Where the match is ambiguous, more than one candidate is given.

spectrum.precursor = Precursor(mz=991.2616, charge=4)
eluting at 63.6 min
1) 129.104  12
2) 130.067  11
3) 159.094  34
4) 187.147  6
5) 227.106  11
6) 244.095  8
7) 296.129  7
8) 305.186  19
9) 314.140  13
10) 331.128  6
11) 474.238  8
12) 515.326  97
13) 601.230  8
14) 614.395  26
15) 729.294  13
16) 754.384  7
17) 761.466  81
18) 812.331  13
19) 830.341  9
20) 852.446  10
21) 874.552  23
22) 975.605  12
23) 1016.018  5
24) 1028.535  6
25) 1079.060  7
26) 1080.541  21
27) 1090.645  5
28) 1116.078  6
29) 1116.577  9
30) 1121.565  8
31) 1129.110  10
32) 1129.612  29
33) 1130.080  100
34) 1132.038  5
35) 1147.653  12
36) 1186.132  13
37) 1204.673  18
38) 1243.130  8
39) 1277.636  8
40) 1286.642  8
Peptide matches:
1. IDKPDANPDNVMQALTEHGLVPESWGGDTIFVPISAK, probability 90%
Modifications: none
Calculated mass: 3960.9568 Da
Mass error: +15.3 ppm
Bond coverage: 13 of 36
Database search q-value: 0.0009
From protein: Translation initiation factor IF-2 (infB, A0A1D2K5S3)
Neutral mass: 3961.017 Da
Order not fixed by the main ion series: I1-N7, P8-L20, P22-E23, G27-D28, P33-I34, S35-K37
Fragment matches:
1) 129.104  12 "y1-18"
2) 130.067  11 "none"
3) 159.094  34 "imm W"
4) 187.147  6 "none"
5) 227.106  11 "internal PE"
6) 244.095  8 "none"
7) 296.129  7 "internal PES-18"
8) 305.186  19 "y3"
9) 314.140  13 "internal PES"
10) 331.128  6 "internal GGDT"
11) 474.238  8 "none"
12) 515.326  97 "y5"
13) 601.230  8 "none"
14) 614.395  26 "y6"
15) 729.294  13 "none"
16) 754.384  7 "b7"
17) 761.466  81 "y7"
18) 812.331  13 "none"
19) 830.341  9 "none"
20) 852.446  10 "y16^2+"
21) 874.552  23 "y8"
22) 975.605  12 "y9"
23) 1016.018  5 "none"
24) 1028.535  6 "none"
25) 1079.060  7 "none"
26) 1080.541  21 "b20^2+"
27) 1090.645  5 "none"
28) 1116.078  6 "none"
29) 1116.577  9 "none"
30) 1121.565  8 "b21-17^2+"
31) 1129.110  10 "none"
32) 1129.612  29 "none"
33) 1130.080  100 "b21^2+"
34) 1132.038  5 "none"
35) 1147.653  12 "y11"
36) 1186.132  13 "none"
37) 1204.673  18 "y12"
38) 1243.130  8 "b23^2+"
39) 1277.636  8 "b24-18^2+"
40) 1286.642  8 "b24^2+"

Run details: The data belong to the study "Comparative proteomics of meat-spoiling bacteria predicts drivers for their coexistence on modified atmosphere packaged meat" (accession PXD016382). Experimental condition: material: bacterial cells; medium: meat simulation medium; time: exponential growth phase. Enzymatic digestion was performed using trypsin. Precursors were fragmented using HCD; instrument: Q Exactive HF-X.